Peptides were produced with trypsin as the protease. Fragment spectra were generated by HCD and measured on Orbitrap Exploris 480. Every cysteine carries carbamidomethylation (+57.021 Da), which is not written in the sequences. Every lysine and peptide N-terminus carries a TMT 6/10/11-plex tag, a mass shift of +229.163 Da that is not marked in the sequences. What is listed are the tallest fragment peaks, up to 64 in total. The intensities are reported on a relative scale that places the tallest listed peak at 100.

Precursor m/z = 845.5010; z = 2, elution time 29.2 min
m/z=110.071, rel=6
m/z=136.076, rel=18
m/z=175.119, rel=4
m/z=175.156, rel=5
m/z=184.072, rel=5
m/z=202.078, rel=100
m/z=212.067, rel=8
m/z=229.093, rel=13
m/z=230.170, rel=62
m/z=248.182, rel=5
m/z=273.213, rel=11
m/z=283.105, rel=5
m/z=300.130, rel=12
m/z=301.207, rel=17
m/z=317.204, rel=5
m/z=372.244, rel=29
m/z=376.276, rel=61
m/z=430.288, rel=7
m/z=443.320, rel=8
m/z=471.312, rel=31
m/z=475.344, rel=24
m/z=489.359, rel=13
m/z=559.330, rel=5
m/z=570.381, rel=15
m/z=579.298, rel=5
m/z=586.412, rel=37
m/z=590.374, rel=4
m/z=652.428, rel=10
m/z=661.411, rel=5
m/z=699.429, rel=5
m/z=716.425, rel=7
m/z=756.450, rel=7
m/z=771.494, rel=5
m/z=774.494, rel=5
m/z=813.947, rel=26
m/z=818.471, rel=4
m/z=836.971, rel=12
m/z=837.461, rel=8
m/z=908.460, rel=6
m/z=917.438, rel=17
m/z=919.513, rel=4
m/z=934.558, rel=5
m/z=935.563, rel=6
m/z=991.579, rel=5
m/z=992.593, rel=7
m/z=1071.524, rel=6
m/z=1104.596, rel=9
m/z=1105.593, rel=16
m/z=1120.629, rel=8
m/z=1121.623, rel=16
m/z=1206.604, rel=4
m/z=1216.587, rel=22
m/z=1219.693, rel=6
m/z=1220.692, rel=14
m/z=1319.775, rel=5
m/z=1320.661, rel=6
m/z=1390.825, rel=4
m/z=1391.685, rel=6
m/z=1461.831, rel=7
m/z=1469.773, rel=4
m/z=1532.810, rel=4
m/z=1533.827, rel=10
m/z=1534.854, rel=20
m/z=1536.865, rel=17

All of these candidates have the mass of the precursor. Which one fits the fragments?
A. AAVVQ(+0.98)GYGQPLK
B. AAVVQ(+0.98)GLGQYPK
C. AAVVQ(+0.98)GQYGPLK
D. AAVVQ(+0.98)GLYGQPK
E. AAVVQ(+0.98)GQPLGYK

A
Tally of matched b and y ions: 16 for A, 11 for B, 14 for C, 11 for D and 11 for E.

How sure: very strong
Marked peaks:
376.276: y1
489.359: y2
586.412: y3
771.494: y5
934.558: y6
991.579: y7
1120.629: y8
1219.693: y9
301.207: b1
372.244: b2
471.312: b3
570.381: b4
699.429: b5
756.450: b6
919.513: b7
1104.596: b9
273.213: a1
443.320: a3
136.076: immonium Y
230.170: tag ion
935.563: y6 M+1